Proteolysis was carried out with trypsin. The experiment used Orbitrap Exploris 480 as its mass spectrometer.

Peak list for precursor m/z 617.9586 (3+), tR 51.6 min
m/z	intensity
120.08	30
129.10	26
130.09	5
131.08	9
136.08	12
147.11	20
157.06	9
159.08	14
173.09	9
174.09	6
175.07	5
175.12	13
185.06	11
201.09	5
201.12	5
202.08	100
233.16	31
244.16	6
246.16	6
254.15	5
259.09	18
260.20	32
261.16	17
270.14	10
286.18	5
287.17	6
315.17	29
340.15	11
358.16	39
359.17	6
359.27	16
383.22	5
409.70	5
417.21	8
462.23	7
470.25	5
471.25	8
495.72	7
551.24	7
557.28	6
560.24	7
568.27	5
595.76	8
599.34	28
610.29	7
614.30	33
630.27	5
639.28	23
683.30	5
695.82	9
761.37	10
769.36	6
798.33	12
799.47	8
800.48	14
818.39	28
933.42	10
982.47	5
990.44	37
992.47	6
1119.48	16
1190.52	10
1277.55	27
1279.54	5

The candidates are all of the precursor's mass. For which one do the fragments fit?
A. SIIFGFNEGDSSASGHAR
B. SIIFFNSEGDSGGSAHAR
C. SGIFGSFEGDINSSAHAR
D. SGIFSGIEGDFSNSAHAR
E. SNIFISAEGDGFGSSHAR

Choice E (SNIFISAEGDGFGSSHAR). Matches among the b and y ions: 4 for A, 4 for B, 5 for C, 5 for D and 23 for E.

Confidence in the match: 99%
Explained peaks:
  120.08 imm. F
  131.08 int(SA-CO)
  157.06 int(SS-H2O)
  159.08 int(SA)
  173.09 int(AE-CO)
  174.09 a2
  175.07 int(SS)
  175.12 y1
  185.06 b2-NH3
  201.09 int(AE)
  201.12 int(IS)
  202.08 b2
  233.16 int(IF-CO)
  246.16 y2
  261.16 int(IF)
  287.17 a3
  315.17 b3
  383.22 y3
  409.70 y8++
  462.23 b4
  470.25 y4
  495.72 y10++
  551.24 y11-H2O++
  557.28 y5
  560.24 y11++
  595.76 y12++
  614.30 y6
  630.27 y13-H2O++
  639.28 y13++
  695.82 y14++
  761.37 y7
  769.36 y15++
  818.39 y8
  933.42 y9
  990.44 y10
  1119.48 y11
  1190.52 y12
  1277.55 y13